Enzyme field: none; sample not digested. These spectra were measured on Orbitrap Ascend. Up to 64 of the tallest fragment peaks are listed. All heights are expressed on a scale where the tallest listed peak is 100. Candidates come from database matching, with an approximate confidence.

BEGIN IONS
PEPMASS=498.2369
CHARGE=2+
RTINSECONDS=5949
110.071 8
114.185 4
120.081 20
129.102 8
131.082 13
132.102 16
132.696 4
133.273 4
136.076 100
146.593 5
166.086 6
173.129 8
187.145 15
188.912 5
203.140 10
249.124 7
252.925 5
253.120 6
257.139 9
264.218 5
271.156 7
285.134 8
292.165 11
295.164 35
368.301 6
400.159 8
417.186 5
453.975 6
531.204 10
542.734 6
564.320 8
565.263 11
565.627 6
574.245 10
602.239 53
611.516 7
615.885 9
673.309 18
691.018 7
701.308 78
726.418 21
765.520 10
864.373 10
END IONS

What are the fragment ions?
m/z 132.102: y_1 +L
m/z 295.164: y_2 +Y
m/z 285.134: b_2 +HF
m/z 400.159: b_3 +D
m/z 531.204: b_4 +M
m/z 602.239: b_5 +A
m/z 701.308: b_6 +V
m/z 864.373: b_7 +Y
m/z 257.139: a_2
m/z 574.245: a_5
m/z 673.309: a_6
m/z 110.071: Imm-H
m/z 120.081: Imm-F
m/z 136.076: Imm-Y

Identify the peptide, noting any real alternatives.
HFDMAVYL
Estimated confidence: 0.99